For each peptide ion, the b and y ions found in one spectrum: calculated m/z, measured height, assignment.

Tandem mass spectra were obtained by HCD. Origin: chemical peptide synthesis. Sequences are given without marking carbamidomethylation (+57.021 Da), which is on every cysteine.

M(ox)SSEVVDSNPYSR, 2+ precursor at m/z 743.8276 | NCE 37
{175.119, 23}[y1] {235.075, 79}[b2] {262.151, 9}[y2] {322.107, 11}[b3] {425.214, 4}[y3]
{451.149, 22}[b4] {522.267, 52}[y4] {550.218, 8}[b5] {636.310, 14}[y5] {723.342, 98}[y6]
{838.369, 74}[y7] {937.437, 100}[y8] {1036.506, 45}[y9] {1165.548, 25}[y10] {1252.580, 26}[y11]
{1339.612, 8}[y12]

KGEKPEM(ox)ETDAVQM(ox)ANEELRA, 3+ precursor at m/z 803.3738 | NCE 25
{246.156, 20}[y2] {315.166, 17}[b3] {359.240, 36}[y3] {443.261, 44}[b4] {475.224, 15}[y8 2+]
{488.283, 18}[y4] {523.745, 15}[b9 2+] {539.253, 46}[y9 2+] {581.258, 54}[b10 2+] {616.777, 63}[b11 2+]
{666.311, 77}[b12 2+] {730.340, 56}[b13 2+] {731.368, 95}[y6] {802.405, 100}[y7] {839.377, 19}[b15 2+]
{945.435, 17}[b8] {949.441, 79}[y8] {1077.499, 73}[y9] {1331.615, 16}[b12]

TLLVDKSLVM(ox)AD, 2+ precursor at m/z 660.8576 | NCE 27
{134.045, 5}[y1] {205.082, 23}[y2] {215.139, 100}[b2] {328.223, 44}[b3] {352.117, 37}[y3]
{427.292, 9}[b4] {451.186, 9}[y4] {485.303, 3}[b9 2+] {542.318, 4}[b5] {553.792, 5}[y10 2+]
{558.820, 11}[b10 2+] {564.270, 2}[y5] {594.339, 2}[b11 2+] {651.302, 3}[y6] {670.413, 2}[b6]
{757.445, 4}[b7] {779.397, 6}[y7] {870.529, 9}[b8] {894.424, 38}[y8] {969.598, 20}[b9]
{993.492, 43}[y9] {1106.576, 51}[y10] {1116.633, 8}[b10]

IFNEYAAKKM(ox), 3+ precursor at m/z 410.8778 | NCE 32
{166.053, 44}[y1] {261.160, 14}[b2] {282.662, 7}[y5 2+] {294.148, 75}[y2] {364.194, 9}[y6 2+]
{375.203, 27}[b3] {422.243, 43}[y3] {428.715, 7}[y7 2+] {485.737, 20}[y8 2+] {493.280, 66}[y4]
{504.245, 3}[b4] {559.271, 17}[y9 2+] {564.317, 100}[y5] {727.381, 74}[y6] {856.423, 25}[y7]
{970.466, 9}[y8]

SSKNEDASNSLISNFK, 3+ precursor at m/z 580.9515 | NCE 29
{147.113, 8}[y1] {175.071, 3}[b2] {294.181, 7}[y2] {303.166, 1}[b3] {304.674, 2}[y5 2+]
{331.143, 6}[b6 2+] {361.216, 2}[y6 2+] {366.662, 4}[b7 2+] {404.732, 1}[y7 2+] {408.224, 9}[y3]
{410.178, 3}[b8 2+] {417.209, 2}[b4] {467.199, 4}[b9 2+] {495.256, 56}[y4] {510.715, 17}[b10 2+]
{546.252, 6}[b5] {567.257, 2}[b11 2+] {608.340, 100}[y5] {661.279, 13}[b6] {721.424, 29}[y6]
{732.316, 14}[b7] {783.892, 2}[y14 2+] {808.456, 24}[y7] {819.348, 9}[b8] {922.499, 10}[y8]
{933.391, 5}[b9] {1009.531, 4}[y9] {1020.423, 8}[b10] {1133.507, 2}[b11]

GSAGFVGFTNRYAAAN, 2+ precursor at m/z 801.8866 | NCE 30
{133.061, 23}[y1] {145.061, 2}[b2] {204.098, 13}[y2] {216.098, 4}[b3] {273.119, 12}[b4]
{275.135, 6}[y3] {346.172, 4}[y4] {420.188, 18}[b5] {509.235, 2}[y5] {519.256, 10}[b6]
{576.278, 4}[b7] {664.823, 3}[b13 2+] {665.337, 6}[y6] {700.341, 1}[b14 2+] {723.346, 2}[b8]
{735.860, 1}[b15 2+] {779.379, 11}[y7] {824.394, 2}[b9] {880.427, 23}[y8] {1027.496, 17}[y9]
{1084.517, 100}[y10] {1094.538, 5}[b11] {1183.585, 43}[y11] {1257.601, 4}[b12] {1328.638, 11}[b13]
{1330.654, 6}[y12] {1387.675, 3}[y13] {1399.675, 7}[b14] {1470.712, 2}[b15]

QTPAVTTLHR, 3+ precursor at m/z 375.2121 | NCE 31
{156.593, 8}[y2 2+] {175.119, 52}[y1] {213.135, 5}[y3 2+] {230.114, 9}[b2] {263.658, 7}[y4 2+]
{312.178, 57}[y2] {314.182, 14}[y5 2+] {363.716, 7}[y6 2+] {398.203, 4}[b4] {399.235, 6}[y7 2+]
{425.262, 49}[y3] {447.761, 8}[y8 2+] {497.272, 2}[b5] {526.310, 58}[y4] {627.357, 100}[y5]
{726.426, 45}[y6] {797.463, 40}[y7]

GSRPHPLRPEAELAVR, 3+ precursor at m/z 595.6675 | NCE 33
{175.119, 41}[y1] {301.162, 30}[b3] {442.745, 22}[y8 2+] {451.259, 26}[b8 2+] {458.309, 11}[y4]
{535.274, 22}[b5] {564.307, 7}[b10 2+] {625.864, 37}[y11 2+] {658.388, 7}[y6] {664.347, 30}[b12 2+]
{694.394, 7}[y12 2+] {720.889, 19}[b13 2+] {742.920, 100}[y13 2+] {756.408, 48}[b14 2+] {805.942, 26}[b15 2+]
{884.484, 37}[y8]